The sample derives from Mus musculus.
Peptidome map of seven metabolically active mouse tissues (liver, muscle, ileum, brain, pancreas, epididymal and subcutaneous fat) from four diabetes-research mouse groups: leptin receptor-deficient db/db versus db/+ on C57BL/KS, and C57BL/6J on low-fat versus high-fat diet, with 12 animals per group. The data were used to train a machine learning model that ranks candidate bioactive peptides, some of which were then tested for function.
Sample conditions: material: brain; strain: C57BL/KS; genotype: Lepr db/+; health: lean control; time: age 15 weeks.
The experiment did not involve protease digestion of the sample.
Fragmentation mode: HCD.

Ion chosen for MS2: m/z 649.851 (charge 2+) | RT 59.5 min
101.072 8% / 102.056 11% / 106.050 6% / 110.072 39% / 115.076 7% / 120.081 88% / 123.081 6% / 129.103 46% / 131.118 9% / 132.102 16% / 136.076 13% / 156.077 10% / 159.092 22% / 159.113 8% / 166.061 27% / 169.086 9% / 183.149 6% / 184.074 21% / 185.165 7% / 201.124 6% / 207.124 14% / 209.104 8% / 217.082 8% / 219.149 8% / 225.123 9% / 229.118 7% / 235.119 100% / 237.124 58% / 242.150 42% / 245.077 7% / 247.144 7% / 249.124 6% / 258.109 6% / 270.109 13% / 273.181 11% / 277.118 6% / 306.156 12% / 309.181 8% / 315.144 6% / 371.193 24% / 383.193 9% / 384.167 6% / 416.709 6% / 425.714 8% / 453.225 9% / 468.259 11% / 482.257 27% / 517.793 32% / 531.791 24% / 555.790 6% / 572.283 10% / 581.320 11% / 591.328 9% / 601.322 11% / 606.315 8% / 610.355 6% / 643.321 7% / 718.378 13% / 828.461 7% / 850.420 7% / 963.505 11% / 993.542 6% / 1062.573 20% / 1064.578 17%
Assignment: PHAFKPGDLVFA (very high, 99%)
PTMs: none; Formula: C63H91N15O15; Calculated mass: 1297.6819 Da; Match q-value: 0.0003; Organism: Mus musculus; Observed mass: 1297.687 Da; Order not shown by the fragments: P6-D8, F11-A12
Fragment annotation: imm. H (110.072); imm. F (120.081); internal DL-CO (201.124); a2 (207.124); internal HA (209.104); internal VF-CO (219.149); internal DL (229.118); b2 (235.119); y2 (237.124); internal VF (247.144); internal PGD (270.109); b3 (306.156); internal PGDL (383.193); b8-H2O(2+) (416.709); b8(2+) (425.714); b4 (453.225); b9(2+) (482.257); b10(2+) (531.791); b5 (581.320); y11(2+) (601.322); y7 (718.378); y8-H2O (828.461); b8 (850.420); b9 (963.505); y9 (993.542); b10 (1062.573); y10 (1064.578)